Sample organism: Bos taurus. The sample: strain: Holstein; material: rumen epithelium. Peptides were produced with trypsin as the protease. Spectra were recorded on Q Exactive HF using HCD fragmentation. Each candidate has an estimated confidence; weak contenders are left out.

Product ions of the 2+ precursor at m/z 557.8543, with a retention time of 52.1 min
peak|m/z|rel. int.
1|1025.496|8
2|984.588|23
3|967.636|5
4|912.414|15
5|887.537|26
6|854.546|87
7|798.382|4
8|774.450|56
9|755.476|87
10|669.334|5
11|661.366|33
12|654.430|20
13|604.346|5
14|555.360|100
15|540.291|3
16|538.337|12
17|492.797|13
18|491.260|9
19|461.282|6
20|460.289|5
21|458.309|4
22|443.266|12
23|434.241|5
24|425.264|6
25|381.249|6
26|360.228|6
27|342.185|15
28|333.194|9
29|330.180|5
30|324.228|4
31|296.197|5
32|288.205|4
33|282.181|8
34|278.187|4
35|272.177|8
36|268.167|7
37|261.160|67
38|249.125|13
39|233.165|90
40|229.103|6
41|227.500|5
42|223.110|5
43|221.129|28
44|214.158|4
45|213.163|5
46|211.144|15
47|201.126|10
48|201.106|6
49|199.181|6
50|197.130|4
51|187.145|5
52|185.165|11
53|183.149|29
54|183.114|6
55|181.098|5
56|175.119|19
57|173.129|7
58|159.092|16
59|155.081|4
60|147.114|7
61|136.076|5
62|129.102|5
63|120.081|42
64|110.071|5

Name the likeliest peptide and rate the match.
{"FLVTVPGIIR": "firm"}

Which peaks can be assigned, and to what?
imm. F 120.08, int(PG) 155.08, y1+ 175.12, int(VP) 197.13, a2+ 233.17, b2+ 261.16, int(PGI) 268.17, y5++ 278.19, y2+ 288.21, b3+ 360.23, int(PGII) 381.25, b4-H2O+ 443.27, y4+ 458.31, b4+ 461.28, y5-NH3+ 538.34, y5+ 555.36, y6+ 654.43, y7+ 755.48, y8+ 854.55, y9+ 967.64

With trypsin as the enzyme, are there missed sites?
No.